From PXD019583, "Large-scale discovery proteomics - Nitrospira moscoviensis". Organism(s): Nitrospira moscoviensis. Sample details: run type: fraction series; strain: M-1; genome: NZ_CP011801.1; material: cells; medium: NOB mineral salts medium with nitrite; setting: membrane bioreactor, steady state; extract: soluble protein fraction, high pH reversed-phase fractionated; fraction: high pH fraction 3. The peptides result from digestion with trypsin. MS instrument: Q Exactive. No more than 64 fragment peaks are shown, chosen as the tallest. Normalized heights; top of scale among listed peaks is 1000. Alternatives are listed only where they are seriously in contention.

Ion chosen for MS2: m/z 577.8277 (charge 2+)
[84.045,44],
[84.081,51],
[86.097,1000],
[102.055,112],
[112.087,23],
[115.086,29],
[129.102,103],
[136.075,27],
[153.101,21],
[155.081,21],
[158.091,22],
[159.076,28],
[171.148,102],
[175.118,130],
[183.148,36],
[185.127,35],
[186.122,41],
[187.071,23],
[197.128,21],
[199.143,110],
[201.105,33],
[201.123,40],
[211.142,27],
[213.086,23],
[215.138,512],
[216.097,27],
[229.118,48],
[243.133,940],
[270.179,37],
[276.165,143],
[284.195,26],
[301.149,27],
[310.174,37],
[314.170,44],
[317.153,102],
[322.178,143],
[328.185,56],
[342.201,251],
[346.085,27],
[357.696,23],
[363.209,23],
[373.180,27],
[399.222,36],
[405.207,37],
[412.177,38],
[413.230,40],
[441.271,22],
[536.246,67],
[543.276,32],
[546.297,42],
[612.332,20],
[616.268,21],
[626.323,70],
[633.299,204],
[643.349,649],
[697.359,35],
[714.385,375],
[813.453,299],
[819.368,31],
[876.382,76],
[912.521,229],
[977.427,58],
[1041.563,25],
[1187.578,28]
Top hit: IEVVAPGVNTR
Est. probability: 0.99
Modifications: none
Chemical formula: C50H87N15O16
Calculated monoisotopic mass: 1153.6455 Da
Error: -4.0 ppm
Matched intensity: 80%
Cleavages seen: 8 of 10
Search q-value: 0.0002
Source protein: ATP synthase subunit alpha (atpA, A0A0K2G725)
Peaks accounted for:
[84.045,44] <imm E-18>,
[84.081,51] <?>,
[86.097,1000] <imm L/I>,
[102.055,112] <imm E>,
[112.087,23] <imm R-17>,
[115.086,29] <?>,
[129.102,103] <?>,
[136.075,27] <?>,
[153.101,21] <?>,
[155.081,21] <int PG>,
[158.091,22] <y1-17>,
[159.076,28] <?>,
[171.148,102] <int VV-28>,
[175.118,130] <y1>,
[183.148,36] <?>,
[185.127,35] <?>,
[186.122,41] <?>,
[187.071,23] <?>,
[197.128,21] <?>,
[199.143,110] <int VV>,
[201.105,33] <?>,
[201.123,40] <int EV-28>,
[211.142,27] <?>,
[213.086,23] <?>,
[215.138,512] <a2>,
[216.097,27] <int NT>,
[229.118,48] <int EV>,
[243.133,940] <b2>,
[270.179,37] <int VVA>,
[276.165,143] <y2>,
[284.195,26] <?>,
[301.149,27] <?>,
[310.174,37] <int EVV-18>,
[314.170,44] <?>,
[317.153,102] <?>,
[322.178,143] <y6(2+)>,
[328.185,56] <int EVV>,
[342.201,251] <b3>,
[346.085,27] <?>,
[357.696,23] <y7(2+)>,
[363.209,23] <?>,
[373.180,27] <y3-17>,
[399.222,36] <int EVVA>,
[405.207,37] <?>,
[412.177,38] <?>,
[413.230,40] <?>,
[441.271,22] <b4>,
[536.246,67] <?>,
[543.276,32] <?>,
[546.297,42] <y5>,
[612.332,20] <?>,
[616.268,21] <?>,
[626.323,70] <y6-17>,
[633.299,204] <?>,
[643.349,649] <y6>,
[697.359,35] <y7-17>,
[714.385,375] <y7>,
[813.453,299] <y8>,
[819.368,31] <?>,
[876.382,76] <?>,
[912.521,229] <y9>,
[977.427,58] <?>,
[1041.563,25] <y10>,
[1187.578,28] <?>
Further peaks fit a co-eluting peptide: IEGKDPLTGGEPMETR/3 at m/z 577.28, with 405.207 y3, 536.246 y4, 543.276 b5, 633.299 y5, 819.368 y7, 876.382 y8, 977.427 y9